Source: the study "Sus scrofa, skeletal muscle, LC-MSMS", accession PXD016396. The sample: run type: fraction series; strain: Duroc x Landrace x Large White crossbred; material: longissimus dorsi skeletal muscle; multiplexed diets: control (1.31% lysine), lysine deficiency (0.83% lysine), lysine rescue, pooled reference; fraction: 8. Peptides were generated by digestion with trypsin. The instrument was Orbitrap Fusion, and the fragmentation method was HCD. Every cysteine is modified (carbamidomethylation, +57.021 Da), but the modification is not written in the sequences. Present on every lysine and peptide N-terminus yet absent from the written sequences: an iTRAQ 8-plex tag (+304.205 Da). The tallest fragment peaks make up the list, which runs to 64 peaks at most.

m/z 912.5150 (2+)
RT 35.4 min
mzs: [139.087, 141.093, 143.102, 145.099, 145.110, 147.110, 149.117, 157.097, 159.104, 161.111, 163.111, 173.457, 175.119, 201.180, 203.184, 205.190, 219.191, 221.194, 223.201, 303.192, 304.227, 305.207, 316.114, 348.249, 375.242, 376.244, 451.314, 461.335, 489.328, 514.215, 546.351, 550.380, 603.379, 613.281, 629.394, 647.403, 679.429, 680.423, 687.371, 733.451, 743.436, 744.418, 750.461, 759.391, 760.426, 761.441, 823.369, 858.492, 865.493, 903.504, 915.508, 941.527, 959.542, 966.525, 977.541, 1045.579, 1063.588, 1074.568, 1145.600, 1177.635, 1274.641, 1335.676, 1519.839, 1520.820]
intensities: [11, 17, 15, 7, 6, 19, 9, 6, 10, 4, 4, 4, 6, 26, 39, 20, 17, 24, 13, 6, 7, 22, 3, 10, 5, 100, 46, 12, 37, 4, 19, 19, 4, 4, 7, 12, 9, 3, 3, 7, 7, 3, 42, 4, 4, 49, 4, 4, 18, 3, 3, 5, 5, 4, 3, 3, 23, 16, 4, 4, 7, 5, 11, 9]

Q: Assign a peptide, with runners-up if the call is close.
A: ALGTNPTN(deam)AEVK [firm, 99%]

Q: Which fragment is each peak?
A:
316.11  int. N(deam)AE
348.25  a1+
376.24  b1+
451.31  y1+
461.34  a2+
489.33  b2+
546.35  b3+
550.38  y2+
613.28  int. PTN(deam)AEV
629.39  b4-H2O+
647.40  b4+
679.43  y3+
733.45  a5+
743.44  b5-H2O+
744.42  b5-NH3+
750.46  y4+
761.44  b5+
858.49  b6+
865.49  y5+
903.50  prec-H2O++
941.53  b7-H2O+
959.54  b7+
966.53  y6+
1045.58  y7-H2O+
1063.59  y7+
1074.57  b8+
1145.60  b9+
1177.64  y8+
1274.64  b10+
1335.68  y10+

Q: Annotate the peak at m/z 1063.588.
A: Identity of m/z 1063.588: y7+ - the last 7 residues (PTNAEVK), charge 1+.

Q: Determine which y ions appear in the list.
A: y1, y2, y3, y4, y5, y6, y7, y8 and y10.

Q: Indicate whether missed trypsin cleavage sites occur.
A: None.